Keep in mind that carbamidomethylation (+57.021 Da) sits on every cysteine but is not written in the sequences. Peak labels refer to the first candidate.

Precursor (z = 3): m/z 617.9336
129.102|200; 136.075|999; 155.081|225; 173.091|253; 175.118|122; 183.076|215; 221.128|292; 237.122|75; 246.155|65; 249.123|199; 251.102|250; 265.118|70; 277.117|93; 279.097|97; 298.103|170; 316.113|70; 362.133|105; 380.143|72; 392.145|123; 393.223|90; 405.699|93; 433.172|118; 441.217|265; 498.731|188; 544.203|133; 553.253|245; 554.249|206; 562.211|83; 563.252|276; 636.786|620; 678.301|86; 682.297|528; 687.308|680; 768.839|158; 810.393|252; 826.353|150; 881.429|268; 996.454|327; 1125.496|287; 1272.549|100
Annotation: y1 (175.118), y2 (246.155), y3 (393.223), y4 (553.253), y5 (682.297), y6 (810.393), y6²⁺ (405.699), y7 (881.429), y7²⁺ (441.217), y8 (996.454), y8²⁺ (498.731), y9 (1125.496), y9²⁺ (563.252), y10²⁺ (636.786), y11²⁺ (687.308), y12²⁺ (768.839), y13²⁺ (826.353), b3 (316.113), y9-H2O²⁺ (554.249), y11-H2O²⁺ (678.301), b2-H2O (183.076), b3-H2O (298.103), b5-H2O (562.211), a2 (173.091), int TF-CO (221.128), int YT-CO (237.122), int TF (249.123), int DY-CO (251.102), int YT (265.118), int FE (277.117), int DY (279.097), int DYT-H2O (362.133), int DYT (380.143), int FED (392.145), immonium Y (136.075)
Matches:
* EADYTFEDAKECFAR	99%
Mods: only the fixed ones
Calculated monoisotopic mass: 1850.7781 Da
Mass error: +0.5 ppm
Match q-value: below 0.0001
From protein: Probable cytosol aminopeptidase (pepA, A0ABN3ZFQ5)
Location: 77-91
Stretches of unproven order: E1-A2

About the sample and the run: The sample is from Bacillus atrophaeus ATCC 9372. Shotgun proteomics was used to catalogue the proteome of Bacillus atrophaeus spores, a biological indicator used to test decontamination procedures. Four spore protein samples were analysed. Proteins were cut into peptides with trypsin. The instrument was Q Exactive HF.